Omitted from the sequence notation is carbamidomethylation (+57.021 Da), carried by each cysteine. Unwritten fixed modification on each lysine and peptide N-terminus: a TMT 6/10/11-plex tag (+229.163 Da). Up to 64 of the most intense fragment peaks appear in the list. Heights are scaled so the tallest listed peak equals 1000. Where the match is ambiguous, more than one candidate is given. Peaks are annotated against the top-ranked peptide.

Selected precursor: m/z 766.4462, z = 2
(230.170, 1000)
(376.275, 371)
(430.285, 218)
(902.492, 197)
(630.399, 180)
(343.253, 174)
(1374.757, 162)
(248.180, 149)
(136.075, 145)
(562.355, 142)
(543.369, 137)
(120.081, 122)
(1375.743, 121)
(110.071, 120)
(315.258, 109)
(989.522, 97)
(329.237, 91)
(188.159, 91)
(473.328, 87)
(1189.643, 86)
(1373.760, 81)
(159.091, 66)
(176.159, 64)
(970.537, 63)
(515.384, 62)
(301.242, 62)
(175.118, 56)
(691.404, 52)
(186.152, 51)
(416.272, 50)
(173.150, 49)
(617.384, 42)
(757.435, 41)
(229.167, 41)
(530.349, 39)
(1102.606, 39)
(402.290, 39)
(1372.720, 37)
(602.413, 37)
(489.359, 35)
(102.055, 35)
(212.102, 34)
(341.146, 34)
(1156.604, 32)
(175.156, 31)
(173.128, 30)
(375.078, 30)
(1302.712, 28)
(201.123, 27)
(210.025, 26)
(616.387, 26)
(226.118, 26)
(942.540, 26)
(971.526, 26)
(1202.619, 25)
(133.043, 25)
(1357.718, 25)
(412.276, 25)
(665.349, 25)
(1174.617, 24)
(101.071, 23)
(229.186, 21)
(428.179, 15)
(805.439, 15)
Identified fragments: 376.275: y1, 562.355: y2, 805.439: y4, 902.492: y5, 989.522: y6, 1102.606: y7, 1189.643: y8, 343.253: b1, 430.285: b2, 543.369: b3, 630.399: b4, 970.537: b7, 412.276: b2-H2O, 315.258: a1, 402.290: a2, 942.540: a7, 757.435: p-H2O++, 341.146: int. PNE, 428.179: int. SPNE, 102.055: immonium E, 159.091: immonium W, 230.170: intact tag
Top candidate: LSLSPNEWK, very high, 99%
Mass error: -2.2 ppm; Bond coverage: 7 of 8; Observed mass: 1530.878 Da; Termini: one end was not made by the enzyme; Order taken from the database: N6-E7

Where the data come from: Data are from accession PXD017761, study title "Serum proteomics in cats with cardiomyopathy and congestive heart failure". The sample analysed here came from Felis catus. Conditions of this sample: material: serum. The protease here was trypsin. The mass spectrometer was Q Exactive.